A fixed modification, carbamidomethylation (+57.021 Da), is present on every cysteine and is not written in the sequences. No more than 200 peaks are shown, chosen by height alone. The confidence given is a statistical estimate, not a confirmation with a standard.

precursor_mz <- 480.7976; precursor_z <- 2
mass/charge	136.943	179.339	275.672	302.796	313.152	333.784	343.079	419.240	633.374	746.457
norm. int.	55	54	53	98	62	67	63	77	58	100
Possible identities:
1) LTLLTPFR: probable, 90%
PTMs: none
Chemical formula: C46H77N11O11
Mass error: +0.3 ppm
Bonds covered: 3 of 7
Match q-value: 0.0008
Protein match: Exported protein (PMI1182, B4ETR3)
Measured neutral mass: 959.581 Da
Peaks accounted for: 419.240: y3+, 633.374: y5+, 746.457: y6+

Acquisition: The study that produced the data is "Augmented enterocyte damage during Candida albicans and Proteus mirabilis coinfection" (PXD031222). The study's record names Candida albicans and Proteus mirabilis HI4320. Protease for the digest: trypsin. The instrument was Q Exactive HF.